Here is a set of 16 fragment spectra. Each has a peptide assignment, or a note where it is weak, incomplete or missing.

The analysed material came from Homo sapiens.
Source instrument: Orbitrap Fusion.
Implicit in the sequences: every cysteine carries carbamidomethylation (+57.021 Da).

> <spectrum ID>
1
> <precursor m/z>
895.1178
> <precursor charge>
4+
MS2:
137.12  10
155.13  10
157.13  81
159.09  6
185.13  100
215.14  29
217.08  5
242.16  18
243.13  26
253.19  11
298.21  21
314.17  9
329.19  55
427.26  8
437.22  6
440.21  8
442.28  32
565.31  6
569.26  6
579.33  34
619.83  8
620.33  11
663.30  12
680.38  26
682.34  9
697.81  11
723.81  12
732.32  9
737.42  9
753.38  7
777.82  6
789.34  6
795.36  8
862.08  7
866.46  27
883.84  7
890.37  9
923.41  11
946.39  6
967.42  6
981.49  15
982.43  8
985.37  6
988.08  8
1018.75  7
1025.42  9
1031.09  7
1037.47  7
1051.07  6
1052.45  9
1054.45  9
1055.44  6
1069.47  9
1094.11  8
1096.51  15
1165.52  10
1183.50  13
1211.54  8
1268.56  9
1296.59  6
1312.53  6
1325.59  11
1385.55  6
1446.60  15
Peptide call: IALESEGR(+10.01)PEEQMESDNCS(+79.97)GGDDDWTHLSSK(+8.01)
Posterior probability: 90%
Taxon: Homo sapiens
Precursor neutral mass: 3576.442 Da
Order taken from the database: I1-A2, S5-R8, P9-D16, N17-S19, D24-W25
Explained peaks: y1 155.13, y2 242.16, y3 329.19, y4 442.28, y5 579.33, y6 680.38, y8 981.49, y9 1096.51, y10 1211.54, y11 1268.56, y12 1325.59, y12(2+) 663.30, y15(2+) 883.84, y27(3+) 1051.07, b2 185.13, b3 298.21, b4 427.26, b8 866.46, y1-H2O 137.12, y13-H3PO4(2+) 697.81, y14-H3PO4(2+) 777.82, b7-H2O 682.34, a2 157.13, internal LE-CO 215.14, internal ES 217.08, internal LE 243.13, internal ALE 314.17, internal SEGR(+10.01) 440.21, Imm-W 159.09

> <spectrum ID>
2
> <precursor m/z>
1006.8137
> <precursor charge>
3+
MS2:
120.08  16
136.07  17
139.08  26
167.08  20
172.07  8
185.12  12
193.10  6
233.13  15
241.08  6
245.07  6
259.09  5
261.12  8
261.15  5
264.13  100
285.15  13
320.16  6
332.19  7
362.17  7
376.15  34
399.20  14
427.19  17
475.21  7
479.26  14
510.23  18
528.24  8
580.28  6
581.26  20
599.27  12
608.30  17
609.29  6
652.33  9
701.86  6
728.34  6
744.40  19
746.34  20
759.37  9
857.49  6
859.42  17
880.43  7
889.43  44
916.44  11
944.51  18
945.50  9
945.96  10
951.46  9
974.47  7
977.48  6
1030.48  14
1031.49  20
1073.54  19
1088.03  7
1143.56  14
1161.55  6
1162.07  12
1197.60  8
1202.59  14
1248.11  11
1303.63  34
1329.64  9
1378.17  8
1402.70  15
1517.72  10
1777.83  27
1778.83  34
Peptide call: S(+79.97)PPYTAFLGNLPYDVTEESIK(+8.01)EFFR(+10.01)
Posterior probability: 98%
Taxon: Homo sapiens
Precursor neutral mass: 3017.419 Da
Order taken from the database: S1-A6, G9-N10, P12-Y13
Explained peaks: y1 185.12, y2 332.19, y3 479.26, y4 608.30, y5 744.40, y6 857.49, y7 944.51, y8 1073.54, y9 1202.59, y10 1303.63, y10(2+) 652.33, y11 1402.70, y11(2+) 701.86, y12 1517.72, y12(2+) 759.37, y14 1777.83, y14(2+) 889.43, y15(2+) 945.96, y17(2+) 1031.49, y18(2+) 1088.03, y19(2+) 1161.55, y14-H2O(2+) 880.43, b2-H3PO4 167.08, b3-H3PO4 264.13, b4-H3PO4 427.19, b5-H3PO4 528.24, b6-H3PO4 599.27, b7-H3PO4 746.34, b8-H3PO4 859.42, b9-H3PO4 916.44, b10-H3PO4 1030.48, b11-H3PO4 1143.56, internal GN 172.07, internal PY-CO 233.13, internal EE-H2O 241.08, internal EE 259.09, internal PY 261.12, internal FL 261.15, internal LGN 285.15, internal TAF 320.16, internal PYT 362.17, internal PYD 376.15, internal PYDV 475.21, Imm-F 120.08, Imm-Y 136.07, y7+i 945.50, y14+i 1778.83

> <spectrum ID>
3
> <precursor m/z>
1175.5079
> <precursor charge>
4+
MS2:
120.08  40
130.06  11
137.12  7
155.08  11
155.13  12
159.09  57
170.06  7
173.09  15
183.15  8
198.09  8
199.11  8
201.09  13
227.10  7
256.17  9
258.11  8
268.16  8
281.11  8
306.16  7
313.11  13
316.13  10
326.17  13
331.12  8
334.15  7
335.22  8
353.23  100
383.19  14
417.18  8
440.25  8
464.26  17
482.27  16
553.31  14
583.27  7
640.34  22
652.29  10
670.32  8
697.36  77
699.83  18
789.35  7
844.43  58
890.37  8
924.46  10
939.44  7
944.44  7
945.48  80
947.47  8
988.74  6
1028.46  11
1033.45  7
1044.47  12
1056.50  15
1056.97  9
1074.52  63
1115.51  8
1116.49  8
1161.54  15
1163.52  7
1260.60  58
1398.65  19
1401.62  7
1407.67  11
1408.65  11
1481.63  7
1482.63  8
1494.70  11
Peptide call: no reliable match
Precursor neutral mass: 4698.002 Da

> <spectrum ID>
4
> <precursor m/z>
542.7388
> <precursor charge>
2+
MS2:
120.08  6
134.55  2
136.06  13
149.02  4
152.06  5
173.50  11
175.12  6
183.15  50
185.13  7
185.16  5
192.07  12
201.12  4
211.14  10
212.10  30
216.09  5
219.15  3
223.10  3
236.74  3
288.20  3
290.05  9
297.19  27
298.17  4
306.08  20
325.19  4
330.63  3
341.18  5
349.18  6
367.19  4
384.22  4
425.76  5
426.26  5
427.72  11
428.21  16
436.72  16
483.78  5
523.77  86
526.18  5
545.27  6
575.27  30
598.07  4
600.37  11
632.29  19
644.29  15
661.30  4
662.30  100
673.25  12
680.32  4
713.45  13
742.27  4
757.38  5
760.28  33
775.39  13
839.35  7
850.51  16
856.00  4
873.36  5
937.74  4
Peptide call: GGPISFSSS(+79.97)R(+10.01)
Posterior probability: 50%
Not ruled out: GGPISFSS(+79.97)SR(+10.01), 40%; GGPISFS(+79.97)SSR(+10.01), 10%
The site of the modification is ambiguous.
Taxon: Homo sapiens
Precursor neutral mass: 1083.463 Da
Explained peaks (first sequence): y1 185.13, y4 526.18, y5 673.25, y6 760.28, y7 873.36, b3 212.10, b4 325.19, y3-H3PO4 341.18, y4-H3PO4 428.21, y5-H3PO4 575.27, y6-H3PO4 662.30, y6-H2O 742.27, y7-H3PO4 775.39, y8-H3PO4(2+) 436.72, a4 297.19, internal PIS 298.17, Imm-F 120.08

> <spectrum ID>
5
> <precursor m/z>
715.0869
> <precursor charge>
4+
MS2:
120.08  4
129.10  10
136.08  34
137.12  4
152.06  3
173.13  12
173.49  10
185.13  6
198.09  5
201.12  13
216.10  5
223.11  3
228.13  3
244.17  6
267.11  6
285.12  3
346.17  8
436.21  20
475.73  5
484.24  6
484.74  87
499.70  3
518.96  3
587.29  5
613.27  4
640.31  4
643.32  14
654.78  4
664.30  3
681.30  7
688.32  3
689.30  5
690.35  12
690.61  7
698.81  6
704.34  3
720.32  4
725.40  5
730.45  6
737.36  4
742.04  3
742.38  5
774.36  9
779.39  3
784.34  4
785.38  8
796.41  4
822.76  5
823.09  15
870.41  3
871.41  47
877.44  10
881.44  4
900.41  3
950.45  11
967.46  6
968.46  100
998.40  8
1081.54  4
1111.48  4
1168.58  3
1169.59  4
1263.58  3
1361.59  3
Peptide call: unidentified
Precursor neutral mass: 2856.318 Da

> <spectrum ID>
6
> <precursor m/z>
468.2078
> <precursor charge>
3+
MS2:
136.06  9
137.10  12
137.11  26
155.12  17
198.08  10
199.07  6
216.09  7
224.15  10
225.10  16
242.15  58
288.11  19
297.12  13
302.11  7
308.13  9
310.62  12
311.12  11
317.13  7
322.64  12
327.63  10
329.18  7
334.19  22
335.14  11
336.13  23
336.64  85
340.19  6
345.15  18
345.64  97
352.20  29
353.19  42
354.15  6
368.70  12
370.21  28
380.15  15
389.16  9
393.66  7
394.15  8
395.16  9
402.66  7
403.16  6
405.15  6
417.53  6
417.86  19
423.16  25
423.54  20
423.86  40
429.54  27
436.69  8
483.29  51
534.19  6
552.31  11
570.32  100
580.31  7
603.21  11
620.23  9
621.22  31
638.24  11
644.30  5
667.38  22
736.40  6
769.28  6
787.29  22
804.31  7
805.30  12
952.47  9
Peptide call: QSHSES(+79.97)PSLQSK(+8.01)
Posterior probability: 98%
Taxon: Homo sapiens
Precursor neutral mass: 1401.602 Da
Order taken from the database: Q1-S2, H3-S6
Explained peaks: y1 155.12, y2 242.15, y3 370.21, y4 483.29, y5 570.32, y6 667.38, y6(2+) 334.19, b2 216.09, y1-H2O 137.11, y2-H2O 224.15, y3-H2O 352.20, y3-NH3 353.19, y5-H2O 552.31, y7-H3PO4 736.40, y7-H3PO4(2+) 368.70, y9-H3PO4 952.47, b2-H2O 198.08, b2-NH3 199.07, b3-H2O 335.14, b3-NH3 336.13, b4-NH3 423.16, b6-H3PO4 638.24, internal SH 225.10, internal SLQ 329.18

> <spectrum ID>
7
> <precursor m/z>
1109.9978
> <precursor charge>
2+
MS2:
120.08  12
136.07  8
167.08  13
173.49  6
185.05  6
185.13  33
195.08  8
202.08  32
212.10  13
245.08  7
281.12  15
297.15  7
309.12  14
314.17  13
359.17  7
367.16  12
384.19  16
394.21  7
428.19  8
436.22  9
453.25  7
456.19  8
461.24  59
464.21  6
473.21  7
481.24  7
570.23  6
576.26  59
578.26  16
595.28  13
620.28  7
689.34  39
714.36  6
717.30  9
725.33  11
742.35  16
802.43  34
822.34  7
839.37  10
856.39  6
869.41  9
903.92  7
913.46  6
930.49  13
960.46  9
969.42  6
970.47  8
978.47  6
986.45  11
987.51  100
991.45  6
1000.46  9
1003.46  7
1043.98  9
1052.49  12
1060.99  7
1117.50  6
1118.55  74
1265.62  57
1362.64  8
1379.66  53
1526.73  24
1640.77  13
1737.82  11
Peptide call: SNIS(+79.97)PNFNFMGQLLDFER(+10.01)
Posterior probability: 99%
Precursor neutral mass: 2217.981 Da
Order taken from the database: S1-N2, I3-S4
Explained peaks: y1 185.13, y2 314.17, y3 461.24, y4 576.26, y5 689.34, y6 802.43, y7 930.49, y8 987.51, y9 1118.55, y10 1265.62, y11 1379.66, y12 1526.73, y13 1640.77, y14 1737.82, y14(2+) 869.41, b2 202.08, y7-NH3 913.46, y11-NH3 1362.64, y15-H3PO4(2+) 903.92, y16-H3PO4(2+) 960.46, b2-NH3 185.05, b3-H2O 297.15, b4-H3PO4 384.19, b5-H3PO4 481.24, b6-H3PO4 595.28, b7-H3PO4 742.35, b8-H3PO4 856.39, b9-H3PO4 1003.46, parent-H3PO4(2+) 1060.99, internal PN 212.10, internal PNF 359.17, internal PNFN 473.21, internal PNFNF 620.28, Imm-F 120.08

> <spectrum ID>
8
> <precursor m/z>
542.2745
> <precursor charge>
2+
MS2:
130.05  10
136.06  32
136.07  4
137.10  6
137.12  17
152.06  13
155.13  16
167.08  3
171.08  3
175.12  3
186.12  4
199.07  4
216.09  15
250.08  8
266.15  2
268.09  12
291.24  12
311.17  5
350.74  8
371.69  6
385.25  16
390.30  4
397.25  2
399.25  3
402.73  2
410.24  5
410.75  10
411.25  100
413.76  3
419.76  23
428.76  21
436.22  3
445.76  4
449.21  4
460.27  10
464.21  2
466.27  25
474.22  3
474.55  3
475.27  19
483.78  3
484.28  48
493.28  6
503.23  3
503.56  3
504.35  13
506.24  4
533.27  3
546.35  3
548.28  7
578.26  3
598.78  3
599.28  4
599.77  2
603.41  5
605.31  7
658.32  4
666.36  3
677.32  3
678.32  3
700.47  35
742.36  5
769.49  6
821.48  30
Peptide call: (+42.01)-SSS(+79.97)PVNVK(+8.01)K(+8.01)
Posterior probability: 98%
Taxon: Homo sapiens
Precursor neutral mass: 1082.534 Da
Order taken from the database: S2-S3
Explained peaks: y1 155.13, y2 291.24, y3 390.30, y4 504.35, y5 603.41, y6 700.47, y6(2+) 350.74, b1 130.05, y1-H2O 137.12, y7-H3PO4 769.49, y7-H3PO4(2+) 385.25, y8-H3PO4(2+) 428.76, b2-H2O 199.07, parent-H3PO4(2+) 493.28, parent-H2O(2+) 533.27, internal PVN 311.17, internal PVNV 410.24, internal PVNVK(+8.01) 546.35

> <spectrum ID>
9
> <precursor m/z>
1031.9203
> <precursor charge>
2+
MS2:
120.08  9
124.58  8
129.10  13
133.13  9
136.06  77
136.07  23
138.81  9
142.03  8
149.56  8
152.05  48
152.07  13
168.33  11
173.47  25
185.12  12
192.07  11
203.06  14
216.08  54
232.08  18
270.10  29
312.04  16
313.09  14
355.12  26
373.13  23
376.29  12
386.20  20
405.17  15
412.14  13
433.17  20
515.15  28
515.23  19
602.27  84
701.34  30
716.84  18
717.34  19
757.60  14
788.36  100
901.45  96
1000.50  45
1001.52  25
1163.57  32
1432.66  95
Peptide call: DSS(+79.97)TCPGDYVLSVSENSR(+10.01)
Posterior probability: 75%
Not ruled out: DSST(+79.97)CPGDYVLSVSENSR(+10.01), 20%; DS(+79.97)STCPGDYVLSVSENSR(+10.01), 5%
The site of the modification is ambiguous.
Taxon: Homo sapiens
Precursor neutral mass: 2061.826 Da
Explained peaks (first sequence): y1 185.12, y3 386.20, y4 515.23, y5 602.27, y6 701.34, y7 788.36, y8 901.45, y9 1000.50, y10 1163.57, y13 1432.66, y13(2+) 716.84, b2 203.06, b4-H3PO4 373.13, internal PGD 270.10, internal PGDY 433.17, Imm-Y 136.07, y13(2+)+i 717.34

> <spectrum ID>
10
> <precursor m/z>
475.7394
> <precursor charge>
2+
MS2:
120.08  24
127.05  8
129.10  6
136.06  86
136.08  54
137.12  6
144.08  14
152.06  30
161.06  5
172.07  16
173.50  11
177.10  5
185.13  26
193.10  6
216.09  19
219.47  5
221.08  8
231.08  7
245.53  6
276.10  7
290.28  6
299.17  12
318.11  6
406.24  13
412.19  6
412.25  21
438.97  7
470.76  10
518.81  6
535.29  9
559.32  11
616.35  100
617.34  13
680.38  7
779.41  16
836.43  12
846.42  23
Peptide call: NGYGFINR(+10.01)
Posterior probability: 99%
Precursor neutral mass: 949.464 Da
Order taken from the database: none
Explained peaks: y1 185.13, y2 299.17, y3 412.25, y4 559.32, y5 616.35, y6 779.41, y7 836.43, b2 172.07, b3-NH3 318.11, a2 144.08, Imm-F 120.08, Imm-Y 136.08, y5+i 617.34

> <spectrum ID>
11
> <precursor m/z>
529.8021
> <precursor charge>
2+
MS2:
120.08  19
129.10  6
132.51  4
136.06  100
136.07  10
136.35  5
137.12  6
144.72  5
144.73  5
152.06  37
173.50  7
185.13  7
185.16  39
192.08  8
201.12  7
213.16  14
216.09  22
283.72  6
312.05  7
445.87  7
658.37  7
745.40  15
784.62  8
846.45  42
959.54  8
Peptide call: no confident match
Precursor neutral mass: 1057.590 Da

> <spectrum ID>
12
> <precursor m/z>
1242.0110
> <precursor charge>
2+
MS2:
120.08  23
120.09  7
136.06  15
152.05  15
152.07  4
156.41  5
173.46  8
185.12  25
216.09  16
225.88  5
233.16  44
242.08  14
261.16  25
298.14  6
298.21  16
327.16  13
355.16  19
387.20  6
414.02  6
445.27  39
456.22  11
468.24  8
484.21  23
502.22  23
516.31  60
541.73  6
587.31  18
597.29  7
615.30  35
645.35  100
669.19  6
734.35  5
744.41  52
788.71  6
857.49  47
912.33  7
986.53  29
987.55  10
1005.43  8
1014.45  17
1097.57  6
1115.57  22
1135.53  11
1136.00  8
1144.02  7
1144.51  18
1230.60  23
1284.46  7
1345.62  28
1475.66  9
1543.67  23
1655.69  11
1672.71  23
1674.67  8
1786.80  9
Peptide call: FLGS(+79.97)DLES(+79.97)EDDEELVEAFLR(+10.01)
Posterior probability: 99%
Taxon: Homo sapiens
Precursor neutral mass: 2482.007 Da
Order taken from the database: F1-L2, G3-E9
Explained peaks: y1 185.12, y2 298.21, y3 445.27, y4 516.31, y5 645.35, y6 744.41, y7 857.49, y8 986.53, y9 1115.57, y10 1230.60, y11 1345.62, b2 261.16, y9-H2O 1097.57, y13-H3PO4 1543.67, y14-H3PO4 1672.71, b4-H3PO4 387.20, b5-H3PO4 502.22, b6-H3PO4 615.30, a2 233.16, Imm-F 120.08, y8+i 987.55

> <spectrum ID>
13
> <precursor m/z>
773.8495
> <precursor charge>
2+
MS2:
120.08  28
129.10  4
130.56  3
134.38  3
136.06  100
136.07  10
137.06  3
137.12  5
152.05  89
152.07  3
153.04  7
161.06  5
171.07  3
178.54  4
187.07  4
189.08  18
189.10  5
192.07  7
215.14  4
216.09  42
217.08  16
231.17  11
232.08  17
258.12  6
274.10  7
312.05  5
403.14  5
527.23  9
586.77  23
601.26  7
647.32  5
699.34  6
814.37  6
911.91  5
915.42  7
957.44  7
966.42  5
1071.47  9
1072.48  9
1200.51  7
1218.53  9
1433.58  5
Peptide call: SEGEFK(+8.01)QTS(+79.97)SFLV
Posterior probability: 50%
Not ruled out: SEGEFK(+8.01)QTSS(+79.97)FLV, 50%
The site of the modification is ambiguous.
Taxon: Homo sapiens
Precursor neutral mass: 1545.684 Da
Explained peaks (first sequence): y2 231.17, b2 217.08, b3 274.10, b4 403.14, b7 814.37, b8 915.42, b10-H3PO4 1071.47, b11-H3PO4 1218.53, a2 189.08, Imm-F 120.08, b10-H3PO4+i 1072.48

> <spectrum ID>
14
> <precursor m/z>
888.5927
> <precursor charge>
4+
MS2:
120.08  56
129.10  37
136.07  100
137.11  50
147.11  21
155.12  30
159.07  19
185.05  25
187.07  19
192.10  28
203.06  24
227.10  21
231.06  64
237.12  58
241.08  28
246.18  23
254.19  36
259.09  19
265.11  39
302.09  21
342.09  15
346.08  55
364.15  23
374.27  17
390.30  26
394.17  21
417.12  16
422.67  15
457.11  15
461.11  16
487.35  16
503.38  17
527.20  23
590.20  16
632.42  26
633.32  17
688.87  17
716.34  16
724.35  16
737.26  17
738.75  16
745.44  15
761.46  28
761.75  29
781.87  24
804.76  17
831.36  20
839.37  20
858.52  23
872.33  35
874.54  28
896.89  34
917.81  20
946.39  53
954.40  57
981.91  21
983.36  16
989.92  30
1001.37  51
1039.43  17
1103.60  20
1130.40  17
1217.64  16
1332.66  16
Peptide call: YTFDFS(+79.97)EEEDDDADDDDDDNNDLEELK(+8.01)VK(+8.01)
Posterior probability: 99%
Taxon: Homo sapiens
Precursor neutral mass: 3550.342 Da
Order taken from the database: Y1-T2, F3-D4, F5-D12, N21-D22
Explained peaks: y1 155.12, y2 254.19, y3 390.30, y4 503.38, y5 632.42, y6 761.46, y7 874.54, y9 1103.60, y10 1217.64, y11 1332.66, y12(2+) 724.35, y13(2+) 781.87, y14(2+) 839.37, y15(2+) 896.89, y16(2+) 954.40, y17(2+) 989.92, b2 265.11, b4 527.20, y1-H2O 137.11, b3-H2O 394.17, b7-H3PO4 872.33, b8-H3PO4 1001.37, b9-H3PO4 1130.40, a2 237.12, internal DA-CO 159.07, internal DA 187.07, internal DD-CO 203.06, internal DD 231.06, internal EE-H2O 241.08, internal EE 259.09, internal DDA 302.09, internal DDD 346.08, internal TFD 364.15, internal DDDA 417.12, internal DDDD 461.11, Imm-F 120.08, Imm-Y 136.07

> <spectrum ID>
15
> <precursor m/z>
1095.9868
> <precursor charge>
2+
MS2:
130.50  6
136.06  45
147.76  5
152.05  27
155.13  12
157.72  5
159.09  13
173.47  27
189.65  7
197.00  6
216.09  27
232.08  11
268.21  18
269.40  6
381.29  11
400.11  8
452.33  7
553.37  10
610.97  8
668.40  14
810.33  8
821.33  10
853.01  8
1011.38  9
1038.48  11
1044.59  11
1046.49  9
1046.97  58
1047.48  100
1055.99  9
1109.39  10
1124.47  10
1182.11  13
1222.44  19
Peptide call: no peptide assigned
Precursor neutral mass: 2189.959 Da

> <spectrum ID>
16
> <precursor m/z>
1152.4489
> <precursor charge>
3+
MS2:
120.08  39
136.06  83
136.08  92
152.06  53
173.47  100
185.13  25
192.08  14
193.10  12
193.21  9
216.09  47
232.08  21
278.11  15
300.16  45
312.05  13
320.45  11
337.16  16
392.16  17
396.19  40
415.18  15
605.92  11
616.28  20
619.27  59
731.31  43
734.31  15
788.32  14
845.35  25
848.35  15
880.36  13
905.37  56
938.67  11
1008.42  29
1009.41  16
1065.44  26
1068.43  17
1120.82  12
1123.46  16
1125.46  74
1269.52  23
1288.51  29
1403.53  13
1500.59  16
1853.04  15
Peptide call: R(+10.01)GGDGYDGGYGGFDDYGGYNNYGYGNDGFDDR(+10.01)
Posterior probability: 99%
Taxon: Homo sapiens
Precursor neutral mass: 3454.325 Da
Order taken from the database: R1-D4, G5-Y6, G12-F13, D14-N21, G28-F29
Explained peaks: y1 185.13, y2 300.16, y3 415.18, y5 619.27, y6 734.31, y7 848.35, y8 905.37, y9 1068.43, y10 1125.46, y11 1288.51, b4 396.19, b6 616.28, b7 731.31, b8 788.32, b9 845.35, b10 1008.42, b11 1065.44, b13 1269.52, internal YN 278.11, internal YNN 392.16, Imm-F 120.08, Imm-Y 136.08